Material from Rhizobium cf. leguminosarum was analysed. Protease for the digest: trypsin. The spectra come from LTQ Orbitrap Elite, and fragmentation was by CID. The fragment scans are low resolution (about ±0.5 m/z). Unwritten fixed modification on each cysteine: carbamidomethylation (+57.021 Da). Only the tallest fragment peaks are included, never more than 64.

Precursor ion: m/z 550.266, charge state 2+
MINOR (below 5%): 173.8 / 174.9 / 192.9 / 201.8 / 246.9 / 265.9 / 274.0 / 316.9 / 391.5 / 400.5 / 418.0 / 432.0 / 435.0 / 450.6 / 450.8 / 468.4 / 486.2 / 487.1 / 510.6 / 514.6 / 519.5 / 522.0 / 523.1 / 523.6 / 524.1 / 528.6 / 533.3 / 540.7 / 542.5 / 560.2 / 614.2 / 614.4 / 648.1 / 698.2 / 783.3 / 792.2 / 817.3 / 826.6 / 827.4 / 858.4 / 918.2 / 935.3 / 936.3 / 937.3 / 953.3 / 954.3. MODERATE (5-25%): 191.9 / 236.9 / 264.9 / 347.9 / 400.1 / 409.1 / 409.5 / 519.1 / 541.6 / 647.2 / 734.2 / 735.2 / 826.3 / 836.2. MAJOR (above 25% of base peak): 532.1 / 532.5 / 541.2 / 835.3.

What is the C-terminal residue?
K, that is, lysine.

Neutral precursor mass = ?
1098.517 Da. Working: subtract the proton mass 1.00728 from the m/z, then multiply by 2.

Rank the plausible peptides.
YTTSSQDAVK (0.99)

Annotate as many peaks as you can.
236.9 [a2], 246.9 [b2-H2O], 264.9 [b2], 347.9 [b3-H2O], 409.1 [y8-H2O²⁺], 432.0 [y4], 435.0 [b4-H2O], 523.1 [b5-NH3], 541.2 [prec-H2O²⁺], 560.2 [y5], 647.2 [y6], 648.1 [y6 M+1], 734.2 [y7], 735.2 [y7 M+1], 817.3 [y8-H2O], 826.3 [a8], 835.3 [y8], 935.3 [b9-H2O], 953.3 [b9], 954.3 [b9 M+1]

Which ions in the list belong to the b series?
b2 and b9.

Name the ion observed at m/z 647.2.
The peak at m/z 647.2 belongs to y6, i.e. the last 6 residues (SQDAVK), charge 1+.

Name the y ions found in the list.
y4, y5, y6, y7 and y8.